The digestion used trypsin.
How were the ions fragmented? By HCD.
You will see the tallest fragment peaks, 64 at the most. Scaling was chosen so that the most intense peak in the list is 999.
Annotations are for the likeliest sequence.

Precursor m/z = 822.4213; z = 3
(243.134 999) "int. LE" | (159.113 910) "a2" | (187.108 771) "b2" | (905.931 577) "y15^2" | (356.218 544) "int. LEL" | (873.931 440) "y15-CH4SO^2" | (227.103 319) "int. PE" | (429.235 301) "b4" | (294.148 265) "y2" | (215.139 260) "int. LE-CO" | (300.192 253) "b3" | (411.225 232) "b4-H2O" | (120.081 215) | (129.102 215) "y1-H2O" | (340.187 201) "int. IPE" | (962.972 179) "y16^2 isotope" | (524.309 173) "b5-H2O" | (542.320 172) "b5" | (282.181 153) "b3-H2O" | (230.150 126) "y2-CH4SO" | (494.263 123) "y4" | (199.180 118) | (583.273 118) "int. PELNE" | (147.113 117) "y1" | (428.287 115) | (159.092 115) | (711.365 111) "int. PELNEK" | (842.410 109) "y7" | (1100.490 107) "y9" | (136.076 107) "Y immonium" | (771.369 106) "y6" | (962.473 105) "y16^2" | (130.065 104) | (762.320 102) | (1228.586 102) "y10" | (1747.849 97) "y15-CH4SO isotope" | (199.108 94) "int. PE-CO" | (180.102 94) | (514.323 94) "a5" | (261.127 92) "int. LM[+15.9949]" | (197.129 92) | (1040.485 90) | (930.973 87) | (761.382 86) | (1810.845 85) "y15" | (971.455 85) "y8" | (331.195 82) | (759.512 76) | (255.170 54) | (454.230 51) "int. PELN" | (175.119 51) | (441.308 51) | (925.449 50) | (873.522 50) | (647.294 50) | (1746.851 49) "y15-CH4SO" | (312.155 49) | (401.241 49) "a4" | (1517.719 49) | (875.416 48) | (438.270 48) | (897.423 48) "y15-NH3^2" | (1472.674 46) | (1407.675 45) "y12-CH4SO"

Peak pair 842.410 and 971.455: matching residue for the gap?
For a gap of 129.045, the match is glutamate (E), with residue mass 129.043.

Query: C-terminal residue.
Lysine, i.e. K.

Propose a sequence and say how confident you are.
SVLELIPELNEKEEAYNSLM[+15.9949]K
Confidence: very strong, 99%

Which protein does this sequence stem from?
Leucine-rich PPR motif-containing protein, mitochondrial (LRPPRC, P42704, Homo sapiens), residues 1306 to 1326.

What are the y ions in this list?
y1, y2, y4, y6, y7, y8, y9, y10, y15 and y16.